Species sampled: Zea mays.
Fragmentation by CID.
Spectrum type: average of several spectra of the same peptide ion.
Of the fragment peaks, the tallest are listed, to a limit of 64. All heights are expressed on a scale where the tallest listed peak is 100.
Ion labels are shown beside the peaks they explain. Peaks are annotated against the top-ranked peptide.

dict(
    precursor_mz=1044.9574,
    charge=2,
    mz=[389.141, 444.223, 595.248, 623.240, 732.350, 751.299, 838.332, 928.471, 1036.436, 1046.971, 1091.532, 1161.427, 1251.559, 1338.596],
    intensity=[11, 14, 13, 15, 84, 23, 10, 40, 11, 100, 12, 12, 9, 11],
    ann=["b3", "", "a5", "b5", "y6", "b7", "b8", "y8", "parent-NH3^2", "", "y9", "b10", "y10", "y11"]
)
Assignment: IC(cam)DSFGASC(cam)YPVPEEMVK
Reliability: 90%
Other contenders: none
PTMs: carbamidomethylation on C2 and carbamidomethylation on C9
Formula: C90H137N21O30S3
Calculated mass: 2087.9002 Da
Share of listed intensity explained: 69%
Order not shown by the fragments: I1-D3, S4-F5, G6-A7, P11-V12, P13-K18